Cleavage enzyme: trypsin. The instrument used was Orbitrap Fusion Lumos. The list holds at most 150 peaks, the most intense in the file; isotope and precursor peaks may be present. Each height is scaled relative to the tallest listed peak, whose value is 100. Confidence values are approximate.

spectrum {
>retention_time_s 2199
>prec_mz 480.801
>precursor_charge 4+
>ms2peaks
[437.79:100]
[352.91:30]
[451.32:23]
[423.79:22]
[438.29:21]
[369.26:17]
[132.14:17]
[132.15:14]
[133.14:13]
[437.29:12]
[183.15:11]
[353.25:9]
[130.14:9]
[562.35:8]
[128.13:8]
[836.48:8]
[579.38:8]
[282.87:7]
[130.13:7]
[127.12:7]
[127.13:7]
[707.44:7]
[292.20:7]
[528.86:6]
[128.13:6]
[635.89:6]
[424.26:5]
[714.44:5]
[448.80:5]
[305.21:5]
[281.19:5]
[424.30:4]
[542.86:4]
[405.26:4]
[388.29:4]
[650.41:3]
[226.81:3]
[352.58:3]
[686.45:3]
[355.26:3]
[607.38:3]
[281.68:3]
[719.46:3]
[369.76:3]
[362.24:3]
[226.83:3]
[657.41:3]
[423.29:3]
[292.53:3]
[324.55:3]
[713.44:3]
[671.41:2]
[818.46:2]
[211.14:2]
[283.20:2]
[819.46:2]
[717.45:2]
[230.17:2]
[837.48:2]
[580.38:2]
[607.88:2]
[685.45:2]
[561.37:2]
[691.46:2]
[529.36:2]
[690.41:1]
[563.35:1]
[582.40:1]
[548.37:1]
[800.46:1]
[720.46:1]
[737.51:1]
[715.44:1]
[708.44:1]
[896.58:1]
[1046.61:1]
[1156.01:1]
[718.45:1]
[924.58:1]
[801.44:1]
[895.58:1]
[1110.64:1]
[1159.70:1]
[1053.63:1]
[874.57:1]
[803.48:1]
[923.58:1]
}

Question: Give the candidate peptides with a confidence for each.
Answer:
1. [TMTpro]-K[TMTpro]HPIEGAQK[TMTpro] (confidence 99%)

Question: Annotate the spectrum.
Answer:
b2²⁺	437.79
y1	451.32
b2²⁺ iso1	438.29
b1²⁺	369.26
tag reporter	132.14
tag reporter	132.15
tag reporter	133.14
internal-PI-CO	183.15
tag reporter	130.14
y2-NH3	562.35
tag reporter	128.13
y5	836.48
y2	579.38
tag reporter	130.13
tag reporter	127.12
tag reporter	127.13
y4	707.44
b2³⁺	292.20
tag reporter	128.13
b6²⁺	635.89
b6³⁺	424.26
cleaved tag	305.21
b4²⁺	542.86
b5³⁺	405.26
y3	650.41
b5²⁺	607.38
y2-NH3²⁺	281.68
b1²⁺ iso1	369.76
b4³⁺	362.24
b2³⁺ iso1	292.53
b3³⁺	324.55
b7²⁺	671.41
y5-H2O	818.46
internal-PI	211.14
y5-NH3	819.46
y5 iso1	837.48
y2 iso1	580.38
b5²⁺ iso1	607.88
y2-H2O	561.37
y4-NH3	690.41
y2-NH3 iso1	563.35
b1	737.51
y4 iso1	708.44
y7	1046.61
b2	874.57